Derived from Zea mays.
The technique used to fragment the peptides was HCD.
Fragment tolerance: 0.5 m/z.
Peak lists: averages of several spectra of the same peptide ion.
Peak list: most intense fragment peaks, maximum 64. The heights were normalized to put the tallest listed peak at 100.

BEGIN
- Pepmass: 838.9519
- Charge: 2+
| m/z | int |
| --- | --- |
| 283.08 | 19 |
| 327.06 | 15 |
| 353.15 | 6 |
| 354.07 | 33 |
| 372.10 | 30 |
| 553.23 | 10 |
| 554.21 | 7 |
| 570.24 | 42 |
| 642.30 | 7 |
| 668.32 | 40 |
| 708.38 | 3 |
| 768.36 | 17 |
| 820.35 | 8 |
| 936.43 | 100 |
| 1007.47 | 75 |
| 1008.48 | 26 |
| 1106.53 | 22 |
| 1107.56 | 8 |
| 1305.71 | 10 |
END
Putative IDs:
1. ASAAAAQVAPATPPPATGK	0.85
Mods: none
Monoisotopic mass: 1675.8893 Da
Share of listed intensity explained: 85%
Bonds covered: 6 of 18
Residues whose order the peaks leave open: A1-A5, A6-Q7, P10-A11, T12-P13, P14-K19
Peak identities: 283.08 = b4-H2O; 354.07 = b5-H2O; 372.10 = b5; 553.23 = b7-H2O or y6-NH3; 570.24 = y6; 642.30 = a8; 768.36 = y8; 820.35 = b10-H2O; 936.43 = y10; 1007.47 = y11; 1008.48 = y11 isotope; 1106.53 = y12; 1107.56 = b13; 1305.71 = y14